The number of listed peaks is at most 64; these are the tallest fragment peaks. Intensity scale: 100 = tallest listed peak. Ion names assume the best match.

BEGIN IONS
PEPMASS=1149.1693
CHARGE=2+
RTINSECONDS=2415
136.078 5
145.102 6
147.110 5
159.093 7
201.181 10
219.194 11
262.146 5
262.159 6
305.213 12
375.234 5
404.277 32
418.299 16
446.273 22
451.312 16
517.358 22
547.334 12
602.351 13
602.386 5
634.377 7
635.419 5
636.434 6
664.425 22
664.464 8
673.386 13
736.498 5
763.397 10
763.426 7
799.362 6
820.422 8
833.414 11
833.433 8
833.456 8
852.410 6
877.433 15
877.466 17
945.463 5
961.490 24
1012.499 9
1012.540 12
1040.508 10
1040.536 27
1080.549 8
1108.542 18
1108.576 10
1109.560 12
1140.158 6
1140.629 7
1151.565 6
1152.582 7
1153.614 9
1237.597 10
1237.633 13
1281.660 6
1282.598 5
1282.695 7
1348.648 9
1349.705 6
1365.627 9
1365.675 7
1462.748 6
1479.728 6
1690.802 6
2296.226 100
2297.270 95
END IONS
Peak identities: 451.312 y_1 +K[iTRAQ8plex], 635.419 y_3 +LA, 404.277 b_1 +[iTRAQ8plex]-V, 517.358 b_2 +I, 664.425 b_3 +F, 1462.748 b_10, 636.434 a_3, 1140.158 prec-H2O^2+, 1140.629 prec-NH3^2+
What it could be: {"[iTRAQ8plex]-VIFPDSEEQLVTLAK[iTRAQ8plex]": "99%"}
PTMs: an iTRAQ 8-plex tag on the N-terminus and an iTRAQ 8-plex tag on K15; Share of listed intensity explained: 15%; Backbone bonds with an ion: 6 of 14

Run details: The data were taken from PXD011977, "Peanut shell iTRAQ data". This one is from Arachis hypogaea. Conditions of this sample: run type: fraction series; material: shell; extract: high-pH reversed-phase peptide fraction; itraq channels: mixed treatment conditions. Digestion enzyme: trypsin. What were the spectra measured on? TripleTOF 5600.